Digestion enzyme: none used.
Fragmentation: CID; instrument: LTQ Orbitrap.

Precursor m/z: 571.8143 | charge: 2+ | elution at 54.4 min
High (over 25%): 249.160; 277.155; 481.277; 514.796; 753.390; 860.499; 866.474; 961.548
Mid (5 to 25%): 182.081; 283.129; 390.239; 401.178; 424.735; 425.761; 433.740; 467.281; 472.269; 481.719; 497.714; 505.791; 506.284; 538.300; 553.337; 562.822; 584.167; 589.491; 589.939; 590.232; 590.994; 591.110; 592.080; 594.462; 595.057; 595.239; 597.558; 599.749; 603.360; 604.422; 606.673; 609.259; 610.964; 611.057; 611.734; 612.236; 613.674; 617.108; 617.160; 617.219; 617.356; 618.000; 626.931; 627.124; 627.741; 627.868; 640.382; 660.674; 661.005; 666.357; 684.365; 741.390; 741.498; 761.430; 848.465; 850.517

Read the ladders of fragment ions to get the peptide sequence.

Since the precursor at m/z 571.8143 has charge 2+, its neutral mass is 1141.614 Da.

y series from the C-terminal end, starting value H2O + H+ (19.018):
y1 182.081: +163.063 = Y
y2 283.129: +101.048 = T
y4 538.300: +255.171 = possibly R + V (order not shown)
y5 666.357: +128.057 = Q
y6 753.390: +87.033 = S
y7 866.474: +113.084 = L/I
End of the y ladder to MH+: 276.15 = possibly L/I + Y (order not shown)

Take a proton (1.007) as the start and read the b series from the N-terminus:
b2 277.155: +276.148 = possibly L/I + Y (order not shown)
b3 390.239: +113.084 = L/I
b? 761.430: +371.191 = an unresolved gap
b? 860.499: +99.069 = V
b? 961.548: +101.049 = T
Going from the last b ion to the whole peptide (MH+ minus water): 163.06 = Y

The complement of y 538.300 lies 156.10 from b 761.430: R

These steps get as far as <276.148>LSQRVTY, leaving the gaps open. Leu and Ile weigh the same, so both are written L.

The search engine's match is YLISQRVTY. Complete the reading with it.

276.148 Da is YL, whose residues add up to 276.147.
Whole peptide: calculated 1141.613 Da, measured 1141.614.

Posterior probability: 99%
Peak identities:
182.081	y1 +Y
283.129	y2 +T
538.300	y4 +RV
666.357	y5 +Q
753.390	y6 +S
866.474	y7 +I
433.740	y7^2+
277.155	b2 +YL
390.239	b3 +I
761.430	b6 +SQR
860.499	b7 +V
961.548	b8 +T
481.277	b8^2+
848.465	y7-H2O
424.735	y7-H2O^2+
472.269	b8-H2O^2+
249.160	a2